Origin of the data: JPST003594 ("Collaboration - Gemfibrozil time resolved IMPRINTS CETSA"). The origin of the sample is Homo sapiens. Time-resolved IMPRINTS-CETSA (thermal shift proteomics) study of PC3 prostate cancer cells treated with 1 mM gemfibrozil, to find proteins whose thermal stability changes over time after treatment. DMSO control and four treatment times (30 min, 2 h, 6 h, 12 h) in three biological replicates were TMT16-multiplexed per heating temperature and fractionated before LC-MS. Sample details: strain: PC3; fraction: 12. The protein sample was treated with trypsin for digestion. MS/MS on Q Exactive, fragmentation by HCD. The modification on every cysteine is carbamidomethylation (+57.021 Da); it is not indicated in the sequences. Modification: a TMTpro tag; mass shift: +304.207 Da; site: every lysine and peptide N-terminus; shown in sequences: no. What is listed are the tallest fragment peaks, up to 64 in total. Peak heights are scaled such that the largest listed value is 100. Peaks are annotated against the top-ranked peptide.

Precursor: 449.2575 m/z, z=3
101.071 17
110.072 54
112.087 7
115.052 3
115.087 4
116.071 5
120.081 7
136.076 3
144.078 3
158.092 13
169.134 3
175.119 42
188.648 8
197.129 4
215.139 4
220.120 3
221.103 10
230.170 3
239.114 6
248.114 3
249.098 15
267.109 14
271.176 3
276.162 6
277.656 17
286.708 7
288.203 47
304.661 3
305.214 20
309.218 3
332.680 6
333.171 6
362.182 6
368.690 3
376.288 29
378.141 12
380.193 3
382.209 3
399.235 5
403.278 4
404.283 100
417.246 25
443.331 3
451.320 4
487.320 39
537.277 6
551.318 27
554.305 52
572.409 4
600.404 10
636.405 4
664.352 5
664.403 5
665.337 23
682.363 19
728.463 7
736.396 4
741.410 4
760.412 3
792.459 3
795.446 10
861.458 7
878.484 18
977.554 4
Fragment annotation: 175.119 y1+ +R | 288.203 y2+ +L | 417.246 y3+ +E | 554.305 y4+ +H | 277.656 y4++ | 682.363 y5+ +Q | 795.446 y6+ +L | 404.283 b1+ +V | 551.318 b2+ +M(+15.99) | 664.403 b3+ +L | 792.459 b4+ +Q | 158.092 y1-NH3+ | 271.176 y2-NH3+ | 399.235 y3-H2O+ | 537.277 y4-NH3+ | 664.352 y5-H2O+ | 665.337 y5-NH3+ | 332.680 y5-H2O++ | 333.171 y5-NH3++ | 878.484 y7-CH4SO+ | 487.320 b2-CH4SO+ | 600.404 b3-CH4SO+ | 728.463 b4-CH4SO+ | 376.288 a1+ | 636.405 a3+ | 239.114 internal HE-CO | 249.098 internal HE-H2O | 267.109 internal HE | 362.182 internal HEL-H2O | 380.193 internal HEL | 101.071 imm(Q) | 110.072 imm(H) | 112.087 imm(R-NH3) | 305.214 intact tag
Call: VM(+15.99)LQHELR - very high, 99%
Formula: C52[13C]7H101N15[15N]2O16S; Precursor mass error: -0.1 ppm; Share of listed intensity explained: 83%; Bonds covered: 7 of 7; Protein: Proteasome activator complex subunit 4 (PSME4, Q14997); Protein positions: 944-951; Protein's organism: Homo sapiens